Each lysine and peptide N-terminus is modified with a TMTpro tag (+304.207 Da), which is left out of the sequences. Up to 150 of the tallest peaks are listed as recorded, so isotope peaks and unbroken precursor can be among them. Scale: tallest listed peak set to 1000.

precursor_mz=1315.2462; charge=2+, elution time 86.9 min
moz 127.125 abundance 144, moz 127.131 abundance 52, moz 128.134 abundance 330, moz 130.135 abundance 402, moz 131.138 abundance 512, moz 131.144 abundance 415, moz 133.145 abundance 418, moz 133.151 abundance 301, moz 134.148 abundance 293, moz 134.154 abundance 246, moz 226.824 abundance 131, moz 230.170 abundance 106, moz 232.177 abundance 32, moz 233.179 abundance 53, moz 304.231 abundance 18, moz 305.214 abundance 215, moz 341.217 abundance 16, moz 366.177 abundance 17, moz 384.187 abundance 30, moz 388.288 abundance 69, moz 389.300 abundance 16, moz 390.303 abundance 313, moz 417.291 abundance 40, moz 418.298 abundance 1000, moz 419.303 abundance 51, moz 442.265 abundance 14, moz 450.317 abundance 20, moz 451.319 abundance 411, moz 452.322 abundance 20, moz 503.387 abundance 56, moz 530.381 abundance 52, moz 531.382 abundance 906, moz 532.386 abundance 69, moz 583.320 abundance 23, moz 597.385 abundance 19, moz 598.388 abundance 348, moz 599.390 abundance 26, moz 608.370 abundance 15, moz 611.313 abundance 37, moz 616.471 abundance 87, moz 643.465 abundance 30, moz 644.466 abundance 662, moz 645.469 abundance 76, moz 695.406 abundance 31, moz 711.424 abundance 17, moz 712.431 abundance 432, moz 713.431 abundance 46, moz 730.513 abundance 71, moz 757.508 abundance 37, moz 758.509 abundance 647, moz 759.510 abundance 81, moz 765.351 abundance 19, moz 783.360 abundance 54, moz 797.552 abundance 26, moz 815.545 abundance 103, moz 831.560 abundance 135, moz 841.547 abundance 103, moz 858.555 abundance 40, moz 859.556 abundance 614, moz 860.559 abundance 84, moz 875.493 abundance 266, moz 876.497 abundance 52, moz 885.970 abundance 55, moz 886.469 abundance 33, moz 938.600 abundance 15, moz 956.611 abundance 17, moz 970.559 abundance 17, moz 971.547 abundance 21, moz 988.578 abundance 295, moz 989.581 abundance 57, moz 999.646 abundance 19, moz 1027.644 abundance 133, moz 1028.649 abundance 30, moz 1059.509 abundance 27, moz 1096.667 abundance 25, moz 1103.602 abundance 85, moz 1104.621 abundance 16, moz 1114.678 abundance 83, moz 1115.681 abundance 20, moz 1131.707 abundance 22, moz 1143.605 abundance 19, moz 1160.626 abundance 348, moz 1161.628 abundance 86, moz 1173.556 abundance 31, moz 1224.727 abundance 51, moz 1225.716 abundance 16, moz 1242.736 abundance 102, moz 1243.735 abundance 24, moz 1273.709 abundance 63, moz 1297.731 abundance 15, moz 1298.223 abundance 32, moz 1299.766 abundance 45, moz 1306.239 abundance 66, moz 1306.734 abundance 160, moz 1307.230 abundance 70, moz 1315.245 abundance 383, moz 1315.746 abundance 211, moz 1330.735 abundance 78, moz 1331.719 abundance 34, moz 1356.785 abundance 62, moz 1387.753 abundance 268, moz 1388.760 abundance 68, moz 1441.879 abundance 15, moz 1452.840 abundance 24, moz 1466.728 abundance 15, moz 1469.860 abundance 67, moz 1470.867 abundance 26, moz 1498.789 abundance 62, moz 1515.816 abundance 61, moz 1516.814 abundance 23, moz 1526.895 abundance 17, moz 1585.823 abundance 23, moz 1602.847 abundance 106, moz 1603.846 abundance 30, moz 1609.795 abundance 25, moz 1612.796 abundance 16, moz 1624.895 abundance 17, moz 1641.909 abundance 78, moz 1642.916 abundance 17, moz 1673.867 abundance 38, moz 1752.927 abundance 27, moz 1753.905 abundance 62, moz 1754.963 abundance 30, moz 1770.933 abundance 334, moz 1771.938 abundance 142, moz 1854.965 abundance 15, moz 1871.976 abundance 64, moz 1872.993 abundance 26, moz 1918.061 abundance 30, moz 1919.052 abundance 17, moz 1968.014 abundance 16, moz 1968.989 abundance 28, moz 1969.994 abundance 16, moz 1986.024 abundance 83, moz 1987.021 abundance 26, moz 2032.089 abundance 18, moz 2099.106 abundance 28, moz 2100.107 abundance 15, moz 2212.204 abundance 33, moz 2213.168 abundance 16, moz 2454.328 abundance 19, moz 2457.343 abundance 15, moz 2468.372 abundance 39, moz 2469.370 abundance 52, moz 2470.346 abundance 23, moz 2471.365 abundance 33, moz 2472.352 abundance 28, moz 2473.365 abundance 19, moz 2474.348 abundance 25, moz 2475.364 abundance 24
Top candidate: ILINTPASQGGIGDLYNFK
Probability correct: 0.99
Close rivals: n/a
Chemical formula: C108[13C]14H195N25[15N]4O34; Theoretical neutral mass: 2628.4772 Da; Mass error: +0.2 ppm; Share of listed intensity explained: 90%; Neutral mass: 2628.478 Da; Order not shown by the fragments: none
Peak assignments: 451.32 (y_1), 598.39 (y_2), 712.43 (y_3), 875.49 (y_4), 988.58 (y_5), 1103.60 (y_6), 1160.63 (y_7), 1273.71 (y_8), 1330.74 (y_9), 1387.75 (y_10), 1515.82 (y_11), 1602.85 (y_12), 1673.87 (y_13), 1770.93 (y_14), 885.97 (y_14²⁺), 1871.98 (y_15), 1986.02 (y_16), 2099.11 (y_17), 2212.20 (y_18), 418.30 (b_1), 531.38 (b_2), 644.47 (b_3), 758.51 (b_4), 859.56 (b_5), 956.61 (b_6), 1027.64 (b_7), 1114.68 (b_8), 1242.74 (b_9), 1299.77 (b_10), 1356.79 (b_11), 1469.86 (b_12), 1526.90 (b_13), 1641.91 (b_14), 1918.06 (b_16), 2032.09 (b_17), 695.41 (y_3-NH3), 971.55 (y_5-NH3), 1143.61 (y_7-NH3), 1498.79 (y_11-NH3), 1585.82 (y_12-NH3), 1752.93 (y_14-H2O), 1753.91 (y_14-NH3), 1854.97 (y_15-NH3), 1968.01 (y_16-H2O), 1968.99 (y_16-NH3), 841.55 (b_5-H2O), 938.60 (b_6-H2O), 1096.67 (b_8-H2O), 1224.73 (b_9-H2O), 1452.84 (b_12-NH3), 1624.90 (b_14-NH3), 390.30 (a_1), 503.39 (a_2), 616.47 (a_3), 730.51 (a_4), 831.56 (a_5), 999.65 (a_7), 1306.24 (p-H2O²⁺), 1306.73 (p-NH3²⁺), 1315.25 (p²⁺), 341.22 (int(LIN)), 384.19 (int(NTPA)), 442.27 (int(LINT)), 305.21 (intact tag), 127.13 (tag reporter), 127.13 (tag reporter), 128.13 (tag reporter), 130.14 (tag reporter), 131.14 (tag reporter), 131.14 (tag reporter), 133.15 (tag reporter), 133.15 (tag reporter), 134.15 (tag reporter), 134.15 (tag reporter), 419.30 (b_1+i), 452.32 (y_1+i), 532.39 (b_2+i), 599.39 (y_2+i), 645.47 (b_3+i), 713.43 (y_3+i), 759.51 (b_4+i), 860.56 (b_5+i), 876.50 (y_4+i), 886.47 (y_14²⁺+i), 989.58 (y_5+i), 1028.65 (b_7+i), 1115.68 (b_8+i), 1161.63 (y_7+i), 1243.74 (b_9+i), 1307.23 (p-NH3²⁺+i), 1315.75 (p²⁺+i), 1388.76 (y_10+i), 1470.87 (b_12+i), 1516.81 (y_11+i), 1603.85 (y_12+i), 1642.92 (b_14+i), 1771.94 (y_14+i), 1872.99 (y_15+i), 1919.05 (b_16+i), 1969.99 (y_16-NH3+i), 1987.02 (y_16+i), 2100.11 (y_17+i)

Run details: Proteins were proteolysed with trypsin. The instrument used was Orbitrap Fusion Lumos.